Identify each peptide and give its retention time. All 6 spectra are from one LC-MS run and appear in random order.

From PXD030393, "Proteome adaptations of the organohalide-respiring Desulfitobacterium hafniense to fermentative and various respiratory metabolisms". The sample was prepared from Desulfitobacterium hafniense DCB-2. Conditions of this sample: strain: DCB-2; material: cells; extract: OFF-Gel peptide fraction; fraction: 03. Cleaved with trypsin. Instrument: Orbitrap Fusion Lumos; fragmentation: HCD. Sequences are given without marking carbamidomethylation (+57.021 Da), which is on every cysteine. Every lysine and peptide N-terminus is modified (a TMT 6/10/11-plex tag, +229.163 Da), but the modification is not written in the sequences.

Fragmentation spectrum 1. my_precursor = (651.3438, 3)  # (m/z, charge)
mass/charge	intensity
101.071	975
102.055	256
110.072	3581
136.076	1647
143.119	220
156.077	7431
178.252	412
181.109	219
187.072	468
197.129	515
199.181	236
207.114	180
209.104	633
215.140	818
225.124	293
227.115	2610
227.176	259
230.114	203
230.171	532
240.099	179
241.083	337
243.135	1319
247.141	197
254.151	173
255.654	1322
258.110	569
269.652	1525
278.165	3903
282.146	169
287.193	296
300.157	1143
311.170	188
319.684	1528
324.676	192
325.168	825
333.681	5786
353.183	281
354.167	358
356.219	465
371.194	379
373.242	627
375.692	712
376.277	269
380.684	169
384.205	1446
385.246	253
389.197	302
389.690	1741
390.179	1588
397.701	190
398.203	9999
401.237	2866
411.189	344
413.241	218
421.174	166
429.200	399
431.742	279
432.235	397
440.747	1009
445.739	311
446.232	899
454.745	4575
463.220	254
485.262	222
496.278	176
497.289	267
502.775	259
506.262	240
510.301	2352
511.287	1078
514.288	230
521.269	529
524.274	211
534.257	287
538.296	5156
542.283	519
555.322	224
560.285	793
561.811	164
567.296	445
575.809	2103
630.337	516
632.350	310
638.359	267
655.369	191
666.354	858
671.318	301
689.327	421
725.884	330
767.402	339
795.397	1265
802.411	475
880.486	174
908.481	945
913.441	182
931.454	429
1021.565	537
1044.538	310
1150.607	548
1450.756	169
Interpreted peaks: 101.071 -> Q immonium | 102.055 -> E immonium | 110.072 -> H immonium | 136.076 -> Y immonium | 156.077 -> y1 | 187.072 -> internal EG | 199.181 -> internal LL-CO | 209.104 -> y2-H2O | 215.140 -> internal EL-CO | 225.124 -> internal EL-H2O | 227.115 -> y2 | 227.176 -> internal LL | 230.114 -> internal QE-CO | 230.171 -> whole tag | 240.099 -> internal QE-H2O | 243.135 -> internal EL | 258.110 -> internal QE | 269.652 -> b3^2 | 282.146 -> internal IEG-H2O | 287.193 -> b1 | 300.157 -> internal IEG | 324.676 -> b4-H2O^2 | 325.168 -> b4-NH3^2 | 333.681 -> b4^2 | 353.183 -> internal QEL-H2O | 356.219 -> internal ELL | 371.194 -> internal QEL | 373.242 -> a2 | 384.205 -> b2-NH3 | 389.197 -> b5-H2O^2 | 389.690 -> b5-NH3^2 | 390.179 -> y3 | 398.203 -> b5^2 | 401.237 -> b2 | 413.241 -> internal IEGI | 429.200 -> internal EIEG | 445.739 -> b6-H2O^2 | 446.232 -> b6-NH3^2 | 454.745 -> b6^2 | 463.220 -> internal EGIY | 485.262 -> internal ELLE | 502.775 -> b7-NH3^2 | 510.301 -> a3 | 511.287 -> b7^2 | 521.269 -> b3-NH3 | 538.296 -> b3 | 560.285 -> y5 | 567.296 -> b8-NH3^2 | 575.809 -> b8^2 | 632.350 -> b9^2 | 638.359 -> a4 | 666.354 -> b4 | 671.318 -> y6-H2O | 689.327 -> y6 | 767.402 -> a5 | 795.397 -> b5 | 802.411 -> y7 | 880.486 -> a6 | 908.481 -> b6 | 913.441 -> y8-H2O | 931.454 -> y8 | 1021.565 -> b7 | 1044.538 -> y9 | 1150.607 -> b8
Assignment: GNHQELLEIEGIYAH, probability 0.99
Elution time: 87.7 minutes

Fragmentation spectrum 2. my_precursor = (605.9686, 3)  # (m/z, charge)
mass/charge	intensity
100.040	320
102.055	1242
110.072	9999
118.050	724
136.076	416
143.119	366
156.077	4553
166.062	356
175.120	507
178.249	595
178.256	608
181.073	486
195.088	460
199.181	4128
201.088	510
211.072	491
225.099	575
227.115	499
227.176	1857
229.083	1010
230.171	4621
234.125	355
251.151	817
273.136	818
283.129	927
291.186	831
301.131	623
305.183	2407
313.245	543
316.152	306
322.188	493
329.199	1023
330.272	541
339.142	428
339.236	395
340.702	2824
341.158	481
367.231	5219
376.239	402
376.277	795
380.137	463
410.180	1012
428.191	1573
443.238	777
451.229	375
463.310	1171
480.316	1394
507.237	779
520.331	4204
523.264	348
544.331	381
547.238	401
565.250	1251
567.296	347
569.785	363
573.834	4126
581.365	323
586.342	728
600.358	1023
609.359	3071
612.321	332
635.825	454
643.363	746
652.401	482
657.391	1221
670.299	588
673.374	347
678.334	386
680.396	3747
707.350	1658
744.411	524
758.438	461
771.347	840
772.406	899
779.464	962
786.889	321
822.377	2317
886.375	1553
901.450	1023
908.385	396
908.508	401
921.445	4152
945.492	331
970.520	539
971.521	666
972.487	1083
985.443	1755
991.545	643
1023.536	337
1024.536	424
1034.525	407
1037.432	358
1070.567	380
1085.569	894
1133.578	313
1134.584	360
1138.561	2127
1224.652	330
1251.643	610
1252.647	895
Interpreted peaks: 102.055 -> E immonium | 110.072 -> H immonium | 156.077 -> y1 | 201.088 -> internal EA | 225.099 -> internal HS | 227.115 -> y2 | 230.171 -> whole tag | 251.151 -> internal LH | 283.129 -> y5^2 | 305.183 -> b3^2 | 339.142 -> internal HSN | 339.236 -> a1 | 340.702 -> b4^2 | 341.158 -> y3 | 367.231 -> b1 | 410.180 -> y4-H2O | 428.191 -> y4 | 480.316 -> b2 | 547.238 -> y5-H2O | 565.250 -> y5 | 569.785 -> b8^2 | 581.365 -> a3 | 609.359 -> b3 | 652.401 -> a4 | 678.334 -> y6 | 680.396 -> b4 | 779.464 -> b5 | 786.889 -> b12-NH3^2 | 908.385 -> y8 | 908.508 -> b6 | 1023.536 -> b7 | 1024.536 -> b7 iso1 | 1037.432 -> y9 | 1138.561 -> b8 | 1251.643 -> b9 | 1252.647 -> b9 iso1
Assignment: HIEAVEDDLHSNAH, probability 0.99
Elution time: 61.0 minutes

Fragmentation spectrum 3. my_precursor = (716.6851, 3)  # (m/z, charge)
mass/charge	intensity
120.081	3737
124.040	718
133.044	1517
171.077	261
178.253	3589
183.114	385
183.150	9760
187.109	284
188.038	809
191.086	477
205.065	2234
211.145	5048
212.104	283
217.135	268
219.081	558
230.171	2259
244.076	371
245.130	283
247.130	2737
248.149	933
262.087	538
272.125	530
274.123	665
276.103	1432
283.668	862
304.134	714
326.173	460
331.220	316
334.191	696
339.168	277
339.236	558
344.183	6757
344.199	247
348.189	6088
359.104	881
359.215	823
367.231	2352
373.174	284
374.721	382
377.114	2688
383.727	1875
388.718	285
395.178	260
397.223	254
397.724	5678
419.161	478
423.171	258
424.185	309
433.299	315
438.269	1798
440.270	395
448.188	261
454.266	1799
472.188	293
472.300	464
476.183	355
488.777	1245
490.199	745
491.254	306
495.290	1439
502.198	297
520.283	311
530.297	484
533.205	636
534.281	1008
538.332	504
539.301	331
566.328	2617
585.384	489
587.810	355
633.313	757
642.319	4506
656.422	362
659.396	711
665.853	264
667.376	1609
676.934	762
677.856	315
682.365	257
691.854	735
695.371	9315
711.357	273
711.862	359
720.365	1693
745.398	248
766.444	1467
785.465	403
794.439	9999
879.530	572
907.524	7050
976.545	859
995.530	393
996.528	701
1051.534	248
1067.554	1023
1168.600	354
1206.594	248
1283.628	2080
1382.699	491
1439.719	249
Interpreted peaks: 120.081 -> F immonium | 133.044 -> C(cam) immonium | 183.150 -> internal PL-CO | 191.086 -> internal M(+15.99)A-CO | 205.065 -> internal GM(+15.99) | 211.145 -> internal PL | 217.135 -> internal FP-CO | 219.081 -> internal M(+15.99)A | 230.171 -> whole tag | 244.076 -> internal CT-H2O | 245.130 -> internal FP | 247.130 -> y2 | 248.149 -> b3^2 | 262.087 -> internal CT | 272.125 -> internal DVG | 274.123 -> internal IC | 276.103 -> internal GM(+15.99)A | 283.668 -> b4^2 | 304.134 -> internal VGM(+15.99) | 326.173 -> y3-H2O | 339.236 -> a1 | 344.183 -> y3 | 348.189 -> b5^2 | 359.104 -> internal CTD-H2O | 367.231 -> b1 | 373.174 -> internal TDVG | 377.114 -> internal CTD | 388.718 -> b6-H2O^2 | 397.724 -> b6^2 | 419.161 -> internal DVGM(+15.99) | 423.171 -> internal GM(+15.99)AF | 438.269 -> b2 | 454.266 -> b7^2 | 476.183 -> internal CTDV | 490.199 -> internal ICTD | 491.254 -> y4 | 495.290 -> b3 | 534.281 -> b8^2 | 538.332 -> a4 | 566.328 -> b4 | 633.313 -> b10-H2O^2 | 642.319 -> b10^2 | 667.376 -> a5 | 691.854 -> b11^2 | 695.371 -> b5 | 711.357 -> b12-H2O^2 | 711.862 -> b12-H2O^2 iso1 | 720.365 -> b12^2 | 766.444 -> a6 | 794.439 -> b6 | 879.530 -> a7 | 907.524 -> b7 | 1067.554 -> b8 | 1168.600 -> b9 | 1283.628 -> b10 | 1382.699 -> b11 | 1439.719 -> b12
Assignment: HAGAEVICTDVGM(+15.99)AFPLD, probability 0.99
Elution time: 97.8 minutes

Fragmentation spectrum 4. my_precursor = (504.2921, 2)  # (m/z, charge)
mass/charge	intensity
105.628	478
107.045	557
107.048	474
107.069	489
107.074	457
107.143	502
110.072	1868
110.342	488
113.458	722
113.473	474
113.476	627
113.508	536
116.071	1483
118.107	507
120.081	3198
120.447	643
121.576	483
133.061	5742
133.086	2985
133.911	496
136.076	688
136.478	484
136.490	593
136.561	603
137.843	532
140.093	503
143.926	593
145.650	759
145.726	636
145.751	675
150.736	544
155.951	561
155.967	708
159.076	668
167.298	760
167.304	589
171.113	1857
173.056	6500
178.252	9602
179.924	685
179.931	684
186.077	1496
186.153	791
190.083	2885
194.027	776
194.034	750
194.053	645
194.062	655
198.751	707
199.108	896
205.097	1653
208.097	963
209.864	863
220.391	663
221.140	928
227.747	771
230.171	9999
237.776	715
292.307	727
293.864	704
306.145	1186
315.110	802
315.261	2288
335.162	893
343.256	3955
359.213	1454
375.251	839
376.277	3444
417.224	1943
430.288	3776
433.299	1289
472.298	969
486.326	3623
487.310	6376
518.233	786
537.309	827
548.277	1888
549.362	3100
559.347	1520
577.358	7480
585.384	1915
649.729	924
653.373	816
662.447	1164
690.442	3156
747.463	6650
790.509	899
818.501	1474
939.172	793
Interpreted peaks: 120.081 -> F immonium | 133.061 -> y1 | 173.056 -> y2-NH3 | 190.083 -> y2 | 230.171 -> whole tag | 315.261 -> a1 | 343.256 -> b1 | 430.288 -> b2 | 549.362 -> a3 | 559.347 -> b3-H2O | 577.358 -> b3 | 662.447 -> a4 | 690.442 -> b4 | 747.463 -> b5 | 790.509 -> a6 | 818.501 -> b6
Assignment: ISFIGAGN, probability 0.99
Elution time: 97.9 minutes

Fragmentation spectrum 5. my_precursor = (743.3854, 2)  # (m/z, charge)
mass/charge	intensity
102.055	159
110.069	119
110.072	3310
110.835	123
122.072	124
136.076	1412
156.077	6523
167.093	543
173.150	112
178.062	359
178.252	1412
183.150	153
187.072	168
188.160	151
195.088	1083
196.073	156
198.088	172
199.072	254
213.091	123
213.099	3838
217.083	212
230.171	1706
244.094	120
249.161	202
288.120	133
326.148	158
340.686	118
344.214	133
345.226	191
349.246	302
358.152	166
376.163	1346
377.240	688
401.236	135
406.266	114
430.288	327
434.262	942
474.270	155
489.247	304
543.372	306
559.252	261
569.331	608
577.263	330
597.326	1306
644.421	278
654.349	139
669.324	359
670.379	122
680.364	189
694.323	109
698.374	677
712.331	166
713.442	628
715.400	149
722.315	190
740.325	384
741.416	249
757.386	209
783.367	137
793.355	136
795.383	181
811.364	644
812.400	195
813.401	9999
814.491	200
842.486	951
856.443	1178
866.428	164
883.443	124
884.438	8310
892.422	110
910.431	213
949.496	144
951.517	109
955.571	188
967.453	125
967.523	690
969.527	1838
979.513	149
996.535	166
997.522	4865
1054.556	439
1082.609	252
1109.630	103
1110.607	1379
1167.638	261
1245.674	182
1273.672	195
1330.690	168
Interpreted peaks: 110.072 -> H immonium | 136.076 -> Y immonium | 156.077 -> y1 | 187.072 -> internal DA | 195.088 -> y2-H2O | 199.072 -> internal TD-H2O | 213.099 -> y2 | 217.083 -> internal TD | 230.171 -> whole tag | 288.120 -> internal TDA | 349.246 -> a1 | 358.152 -> y3-H2O | 376.163 -> y3 | 377.240 -> b1 | 406.266 -> a2 | 434.262 -> b2 | 489.247 -> y4 | 569.331 -> a3 | 597.326 -> b3 | 670.379 -> a4 | 680.364 -> b4-H2O | 698.374 -> b4 | 795.383 -> b5-H2O | 813.401 -> b5 | 856.443 -> a6 | 866.428 -> b6-H2O | 884.438 -> b6 | 969.527 -> a7 | 979.513 -> b7-H2O | 997.522 -> b7 | 1082.609 -> a8 | 1110.607 -> b8 | 1245.674 -> a9 | 1273.672 -> b9 | 1330.690 -> b10
Assignment: FGYTDAIIYGH, probability 0.99
Elution time: 96.6 minutes

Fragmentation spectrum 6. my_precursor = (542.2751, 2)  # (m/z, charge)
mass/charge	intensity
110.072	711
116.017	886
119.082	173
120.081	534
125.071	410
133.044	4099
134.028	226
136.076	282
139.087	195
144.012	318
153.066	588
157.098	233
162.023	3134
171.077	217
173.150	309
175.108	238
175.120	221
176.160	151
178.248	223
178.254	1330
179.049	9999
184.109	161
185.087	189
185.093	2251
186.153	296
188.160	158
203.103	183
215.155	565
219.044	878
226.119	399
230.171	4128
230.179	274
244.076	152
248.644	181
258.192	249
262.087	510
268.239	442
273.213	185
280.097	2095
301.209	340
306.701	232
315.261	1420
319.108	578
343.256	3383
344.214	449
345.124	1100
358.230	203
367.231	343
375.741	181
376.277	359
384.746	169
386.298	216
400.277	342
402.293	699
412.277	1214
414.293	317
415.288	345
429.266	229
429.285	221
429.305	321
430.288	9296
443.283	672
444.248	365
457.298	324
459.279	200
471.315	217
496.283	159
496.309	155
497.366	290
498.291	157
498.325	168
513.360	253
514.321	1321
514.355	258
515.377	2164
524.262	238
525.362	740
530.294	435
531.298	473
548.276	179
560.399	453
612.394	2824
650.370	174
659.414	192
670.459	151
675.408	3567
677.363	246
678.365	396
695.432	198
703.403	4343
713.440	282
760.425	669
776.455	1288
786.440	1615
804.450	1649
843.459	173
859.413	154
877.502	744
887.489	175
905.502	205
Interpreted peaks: 133.044 -> C(cam) immonium | 175.108 -> internal TT-CO | 179.049 -> y1 | 185.093 -> internal TT-H2O | 203.103 -> internal TT | 230.171 -> whole tag | 262.087 -> y2-H2O | 280.097 -> y2 | 315.261 -> a1 | 343.256 -> b1 | 402.293 -> a2 | 412.277 -> b2-H2O | 430.288 -> b2 | 515.377 -> a3 | 525.362 -> b3-H2O | 675.408 -> a4 | 703.403 -> b4 | 776.455 -> a5 | 786.440 -> b5-H2O | 804.450 -> b5 | 877.502 -> a6 | 887.489 -> b6-H2O | 905.502 -> b6
Assignment: LSLCTTC, probability 0.95
Elution time: 84.6 minutes